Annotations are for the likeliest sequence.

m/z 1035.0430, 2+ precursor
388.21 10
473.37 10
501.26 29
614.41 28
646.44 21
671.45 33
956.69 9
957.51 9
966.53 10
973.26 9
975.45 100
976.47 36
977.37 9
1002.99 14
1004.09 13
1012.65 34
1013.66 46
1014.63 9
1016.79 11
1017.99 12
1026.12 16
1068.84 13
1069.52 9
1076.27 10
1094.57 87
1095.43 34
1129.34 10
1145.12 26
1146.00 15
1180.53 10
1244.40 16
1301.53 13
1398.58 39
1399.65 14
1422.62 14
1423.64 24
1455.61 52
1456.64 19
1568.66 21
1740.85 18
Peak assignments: 975.45 -> y8, 1244.40 -> y11, 1301.53 -> y12, 1398.58 -> y13, 1455.61 -> y14, 1568.66 -> y15, 388.21 -> b2, 501.26 -> b3, 614.41 -> b4, 671.45 -> b5, 1094.57 -> b10, 1740.85 -> b15, 473.37 -> a3, 1026.12 -> parent-H2O^2+, 976.47 -> y8 M+1, 1095.43 -> b10 M+1, 1399.65 -> y13 M+1, 1456.64 -> y14 M+1
Interpretation: (tmt)-TGLLGPGPGDGC(nem)FTLPGR - 0.90
Formula: C89[13C]4H146N23[15N]O27S | Mass error: +4.8 ppm | Source protein: Splicing regulator ARVCF (Arvcf, P98203) | Taxon: Mus musculus | Precursor neutral mass: 2068.071 Da | Order not shown by the fragments: T1-G2, P8-D10, G11-L15, P16-R18

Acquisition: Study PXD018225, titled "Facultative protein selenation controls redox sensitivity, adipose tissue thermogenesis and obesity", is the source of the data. Organism: Mus musculus. The enzyme used for digestion was trypsin. Recorded with CID fragmentation (instrument: LTQ Orbitrap Velos). The fragment scans are low resolution (about ±0.5 m/z).